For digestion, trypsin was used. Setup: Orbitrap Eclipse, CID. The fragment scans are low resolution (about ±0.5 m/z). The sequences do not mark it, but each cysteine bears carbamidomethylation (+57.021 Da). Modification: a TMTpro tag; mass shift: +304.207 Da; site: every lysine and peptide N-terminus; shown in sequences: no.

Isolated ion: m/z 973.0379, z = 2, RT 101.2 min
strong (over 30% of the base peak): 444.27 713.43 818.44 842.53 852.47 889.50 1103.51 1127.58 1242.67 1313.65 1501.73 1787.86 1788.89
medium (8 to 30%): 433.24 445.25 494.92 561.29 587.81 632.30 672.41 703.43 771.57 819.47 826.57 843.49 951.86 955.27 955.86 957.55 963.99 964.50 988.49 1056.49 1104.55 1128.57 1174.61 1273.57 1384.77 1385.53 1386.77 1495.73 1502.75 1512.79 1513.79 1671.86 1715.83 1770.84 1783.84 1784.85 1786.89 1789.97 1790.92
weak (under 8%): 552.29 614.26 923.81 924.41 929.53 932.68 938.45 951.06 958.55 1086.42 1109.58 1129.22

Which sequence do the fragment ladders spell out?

From precursor m/z 973.0379 and charge 2+, the neutral mass comes to 1944.061 Da.

Reading from the C-terminal end, the y series starts at water plus a proton (19.018):
y 444.27: +425.25 = residues left unassigned
y 672.41: +228.14 = possibly D + L/I, or E + V, or M + P, or N + N
y 771.57: +99.16 = V
y 842.53: +70.96 = A
y 957.55: +115.02 = D
y 1056.49: +98.94 = V
y 1127.58: +71.09 = A
y 1242.67: +115.09 = D
y 1313.65: +70.98 = A
y 1384.77: +71.12 = A
y 1512.79: +128.02 = Q
How far from the last y ion to MH+? 432.28 = Q with the terminal +304.21

b ladder (N-terminus first), start = proton (1.007):
b1 433.24: +432.23 = Q with the terminal +304.21
b2 561.29: +128.05 = Q
b3 632.30: +71.01 = A
b4 703.43: +71.13 = A
b5 818.44: +115.01 = D
b6 889.50: +71.06 = A
b7 988.49: +98.99 = V
b8 1103.51: +115.02 = D
b9 1174.61: +71.10 = A
b10 1273.57: +98.96 = V
b11 1386.77: +113.20 = L/I
b12 1501.73: +114.96 = D
b14 1671.86: +170.13 = possibly A + V, or G + L/I
b15 1770.84: +98.98 = V
Going from the last b ion to the whole peptide (MH+ minus water): 156.22 = R

Partial sequence: QQAADAVDAVLD(170.13 Da)VR. Mass does not tell L from I, so L stands for either.

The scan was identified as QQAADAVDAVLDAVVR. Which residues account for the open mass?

170.13 Da is AV, whose residues add up to 170.106.
The peptide's calculated mass is 1944.060 Da.

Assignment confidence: 99%
Matched peaks:
- y4, 444.27
- y6, 672.41
- y7, 771.57
- y8, 842.53
- y9, 957.55
- y10, 1056.49
- y11, 1127.58
- y12, 1242.67
- y13, 1313.65
- y14, 1384.77
- y15, 1512.79
- b1, 433.24
- b2, 561.29
- b3, 632.30
- b4, 703.43
- b5, 818.44
- b6, 889.50
- b7, 988.49
- b8, 1103.51
- b9, 1174.61
- b10, 1273.57
- b11, 1386.77
- b12, 1501.73
- b14, 1671.86
- b15, 1770.84
- y11-H2O, 1109.58
- y15-NH3, 1495.73
- b3-H2O, 614.26
- b8-NH3, 1086.42
- p-H2O^2+, 963.99
- y4 13C, 445.25
- b5 13C, 819.47
- y8 13C, 843.49
- y9 13C, 958.55
- b8 13C, 1104.55
- y11 13C, 1128.57
- b12 13C, 1502.75
- y15 13C, 1513.79